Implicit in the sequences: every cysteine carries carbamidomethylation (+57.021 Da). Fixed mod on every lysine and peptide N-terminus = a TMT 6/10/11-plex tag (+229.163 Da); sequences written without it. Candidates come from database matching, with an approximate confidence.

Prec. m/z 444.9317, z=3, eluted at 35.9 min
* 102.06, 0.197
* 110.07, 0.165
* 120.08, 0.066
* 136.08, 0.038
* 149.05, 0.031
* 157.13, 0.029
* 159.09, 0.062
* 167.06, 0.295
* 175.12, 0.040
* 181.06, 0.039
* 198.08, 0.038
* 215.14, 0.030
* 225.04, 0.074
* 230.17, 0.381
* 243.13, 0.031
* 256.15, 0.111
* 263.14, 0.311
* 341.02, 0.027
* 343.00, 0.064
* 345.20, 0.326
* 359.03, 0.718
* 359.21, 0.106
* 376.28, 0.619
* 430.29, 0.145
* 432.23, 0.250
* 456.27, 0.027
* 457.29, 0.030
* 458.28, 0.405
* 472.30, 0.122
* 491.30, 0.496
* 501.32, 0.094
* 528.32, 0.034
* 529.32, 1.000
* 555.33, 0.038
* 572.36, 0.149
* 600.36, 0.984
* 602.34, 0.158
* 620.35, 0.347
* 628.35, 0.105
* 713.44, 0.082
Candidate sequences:
* DLAALEDK (99%)
Modified residues: only the fixed ones
Molecular formula: C53[13C]8H103N11[15N]2O19
Precursor error: +2.3 ppm
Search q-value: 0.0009
From protein: Spectrin alpha chain, non-erythrocytic 1 (SPTAN1, Q13813)
Location: 303-310
Protein's organism: Homo sapiens
Neutral mass: 1331.773 Da
Stretches of unproven order: none
Fragment annotation:
* 102.06, 0.197 "immonium E"
* 110.07, 0.165 "none"
* 120.08, 0.066 "none"
* 136.08, 0.038 "none"
* 149.05, 0.031 "none"
* 157.13, 0.029 "none"
* 159.09, 0.062 "none"
* 167.06, 0.295 "none"
* 175.12, 0.040 "none"
* 181.06, 0.039 "none"
* 198.08, 0.038 "none"
* 215.14, 0.030 "internal LE-CO"
* 225.04, 0.074 "none"
* 230.17, 0.381 "whole tag"
* 243.13, 0.031 "internal LE"
* 256.15, 0.111 "none"
* 263.14, 0.311 "none"
* 341.02, 0.027 "none"
* 343.00, 0.064 "none"
* 345.20, 0.326 "b(1)"
* 359.03, 0.718 "none"
* 359.21, 0.106 "none"
* 376.28, 0.619 "y(1)"
* 430.29, 0.145 "a(2)"
* 432.23, 0.250 "none"
* 456.27, 0.027 "none"
* 457.29, 0.030 "none"
* 458.28, 0.405 "b(2)"
* 472.30, 0.122 "none"
* 491.30, 0.496 "y(2)"
* 501.32, 0.094 "a(3)"
* 528.32, 0.034 "none"
* 529.32, 1.000 "b(3)"
* 555.33, 0.038 "none"
* 572.36, 0.149 "a(4)"
* 600.36, 0.984 "b(4)"
* 602.34, 0.158 "y(3)-H2O"
* 620.35, 0.347 "y(3)"
* 628.35, 0.105 "none"
* 713.44, 0.082 "b(5)"

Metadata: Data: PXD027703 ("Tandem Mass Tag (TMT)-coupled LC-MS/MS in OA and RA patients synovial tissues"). Organism(s): Homo sapiens. The sample: run type: fraction series; material: synovial tissue; mixed groups: rheumatoid arthritis pools and osteoarthritis pools; extract: high pH reversed-phase peptide fraction. Proteins were proteolysed with trypsin. Fragment spectra were generated by HCD and measured on Q Exactive.